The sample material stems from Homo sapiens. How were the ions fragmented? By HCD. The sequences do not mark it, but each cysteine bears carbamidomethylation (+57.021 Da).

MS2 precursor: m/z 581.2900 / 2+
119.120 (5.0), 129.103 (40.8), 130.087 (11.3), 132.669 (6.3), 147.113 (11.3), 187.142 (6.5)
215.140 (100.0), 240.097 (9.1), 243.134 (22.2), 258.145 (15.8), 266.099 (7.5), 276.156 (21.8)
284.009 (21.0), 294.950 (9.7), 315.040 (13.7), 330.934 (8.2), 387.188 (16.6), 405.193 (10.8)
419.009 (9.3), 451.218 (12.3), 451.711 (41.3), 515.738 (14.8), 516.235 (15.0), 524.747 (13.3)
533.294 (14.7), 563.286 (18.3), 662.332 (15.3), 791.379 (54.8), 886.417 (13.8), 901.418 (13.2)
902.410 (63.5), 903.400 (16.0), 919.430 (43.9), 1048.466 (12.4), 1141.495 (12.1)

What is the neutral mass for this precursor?
1160.565 Da, found by subtracting 1.00728 from the m/z and multiplying the difference by 2.

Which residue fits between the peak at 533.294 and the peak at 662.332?
Difference 129.038, in line with glutamate (E) (residue mass 129.043).

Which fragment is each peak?
147.11 -> y1+, 276.16 -> y2+, 533.29 -> y4+, 662.33 -> y5+, 791.38 -> y6+, 919.43 -> y7+, 524.75 -> y8++, 243.13 -> b2+, 886.42 -> b7+, 129.10 -> y1-H2O+, 130.09 -> y1-NH3+, 258.15 -> y2-H2O+, 387.19 -> y3-H2O+, 901.42 -> y7-H2O+, 902.41 -> y7-NH3+, 451.22 -> y7-H2O++, 451.71 -> y7-NH3++, 515.74 -> y8-H2O++, 516.24 -> y8-NH3++, 215.14 -> a2+

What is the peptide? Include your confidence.
LEQEEKEEK, probable, 90%

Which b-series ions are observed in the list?
b2 and b7.

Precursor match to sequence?
Expected m/z 581.2853; deviation +8.0 ppm.

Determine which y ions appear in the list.
y1, y2, y4, y5, y6, y7 and y8.

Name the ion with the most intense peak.
The m/z 215.140 peak is a2+, meaning the first 2 residues (LE), charge 1+, minus CO.